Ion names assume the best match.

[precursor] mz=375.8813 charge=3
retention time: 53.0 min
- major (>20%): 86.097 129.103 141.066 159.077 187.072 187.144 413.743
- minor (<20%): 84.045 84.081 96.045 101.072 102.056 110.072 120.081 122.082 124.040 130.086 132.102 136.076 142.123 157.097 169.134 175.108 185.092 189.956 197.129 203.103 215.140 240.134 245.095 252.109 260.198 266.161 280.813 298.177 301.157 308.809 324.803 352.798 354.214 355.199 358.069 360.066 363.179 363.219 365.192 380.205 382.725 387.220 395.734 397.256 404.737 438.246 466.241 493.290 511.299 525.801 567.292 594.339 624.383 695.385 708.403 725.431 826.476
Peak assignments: 132.102 (y1), 260.198 (y2), 397.256 (y3), 511.299 (y4), 624.383 (y5), 725.431 (y6), 363.219 (y6++), 826.476 (y7), 413.743 (y7++), 187.072 (b2), 493.290 (y4-H2O), 708.403 (y6-NH3), 354.214 (y6-H2O++), 404.737 (y7-H2O++), 525.801 (y9-H2O++), 159.077 (a2), 175.108 (internal TT-CO), 185.092 (internal TT-H2O), 187.144 (internal IT-CO), 197.129 (internal IT-H2O), 203.103 (internal TT), 215.140 (internal IT), 252.109 (internal NH), 266.161 (internal HK), 365.192 (internal LNH), 380.205 (internal NHK), 466.241 (internal TLNH), 84.045 (imm(E-H2O)), 84.081 (imm(K-NH3)), 86.097 (imm(L/I)), 102.056 (imm(E)), 110.072 (imm(H))
Peptide call: GEITTLNHKL 0.99
Chemical formula: C49H84N14O16
Cleavages seen: 8 of 9
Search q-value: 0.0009
Source protein: Bone marrow stromal antigen 2 (BST2, Q10589)
Neutral mass: 1124.622 Da

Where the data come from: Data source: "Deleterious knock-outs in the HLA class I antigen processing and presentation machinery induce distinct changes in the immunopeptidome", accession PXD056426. Organism(s): Homo sapiens. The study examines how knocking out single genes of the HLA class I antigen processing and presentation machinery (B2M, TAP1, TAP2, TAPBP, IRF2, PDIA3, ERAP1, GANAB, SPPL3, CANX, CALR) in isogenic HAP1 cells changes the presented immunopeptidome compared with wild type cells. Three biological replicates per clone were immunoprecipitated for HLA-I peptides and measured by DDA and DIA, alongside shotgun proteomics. Sample conditions: strain: HAP1; material: cultured cells; extract: HLA class I immunopeptides (W6/32 immunoprecipitation). Undigested sample; no protease applied. These are HCD spectra acquired on Q Exactive HF.